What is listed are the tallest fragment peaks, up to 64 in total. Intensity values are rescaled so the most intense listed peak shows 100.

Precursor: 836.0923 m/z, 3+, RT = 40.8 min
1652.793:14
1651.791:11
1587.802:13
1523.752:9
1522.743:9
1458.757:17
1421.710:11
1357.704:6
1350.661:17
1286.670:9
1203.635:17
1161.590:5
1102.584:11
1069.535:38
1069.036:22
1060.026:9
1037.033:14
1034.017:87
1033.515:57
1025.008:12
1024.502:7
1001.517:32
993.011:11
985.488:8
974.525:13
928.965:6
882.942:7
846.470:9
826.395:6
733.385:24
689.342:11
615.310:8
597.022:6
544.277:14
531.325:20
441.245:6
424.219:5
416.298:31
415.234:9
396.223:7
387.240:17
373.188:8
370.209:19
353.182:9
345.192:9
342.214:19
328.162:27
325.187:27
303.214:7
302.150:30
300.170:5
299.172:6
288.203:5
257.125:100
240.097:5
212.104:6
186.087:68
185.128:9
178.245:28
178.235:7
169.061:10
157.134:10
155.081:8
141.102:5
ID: ANAIAPGFIETAM(+15.99)TQQLSDDIRK [confident, 99%]
Elemental formula: C107H176N30O37S; Explained intensity: 82%; Cleavages seen: 17 of 22; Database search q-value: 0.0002; Protein match: 3-oxoacyl-[acyl-carrier-protein] reductase (fabG, A0A0H5BA35); Protein's organism: Prevotella intermedia; Observed mass: 2505.255 Da
Matched peaks:
1652.793:14 y14+i
1651.791:11 y14
1587.802:13 y14-CH4SO
1523.752:9 y13+i
1522.743:9 y13
1458.757:17 y13-CH4SO
1421.710:11 y12
1357.704:6 y12-CH4SO
1350.661:17 y11
1286.670:9 y11-CH4SO
1203.635:17 y10
1161.590:5 ?
1102.584:11 y9
1069.535:38 y19^2+i
1069.036:22 y19^2
1060.026:9 y19-H2O^2
1037.033:14 y19-CH4SO^2
1034.017:87 y18^2+i
1033.515:57 y18^2
1025.008:12 y18-NH3^2
1024.502:7 y18-H2O^2
1001.517:32 y18-CH4SO^2
993.011:11 ?
985.488:8 ?
974.525:13 y8
928.965:6 ?
882.942:7 y15^2
846.470:9 y7
826.395:6 y14^2
733.385:24 y6
689.342:11 ?
615.310:8 ?
597.022:6 ?
544.277:14 internal PGFIE
531.325:20 y4
441.245:6 b5
424.219:5 b5-NH3
416.298:31 y3
415.234:9 internal PGFI
396.223:7 ?
387.240:17 ?
373.188:8 internal APGF
370.209:19 b4
353.182:9 b4-NH3
345.192:9 ?
342.214:19 a4
328.162:27 ?
325.187:27 ?
303.214:7 y2
302.150:30 internal PGF
300.170:5 ?
299.172:6 internal NAI
288.203:5 ?
257.125:100 b3
240.097:5 b3-NH3
212.104:6 ?
186.087:68 b2
185.128:9 internal AI
178.245:28 ?
178.235:7 ?
169.061:10 b2-NH3
157.134:10 internal AI-CO
155.081:8 internal PG
141.102:5 ?

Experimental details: The sample was obtained from Prevotella intermedia ATCC 25611 = DSM 20706. Sample details: strain: ATCC 25611. The proteins were cleaved with trypsin. How were the spectra acquired? On Orbitrap Fusion Lumos, using HCD.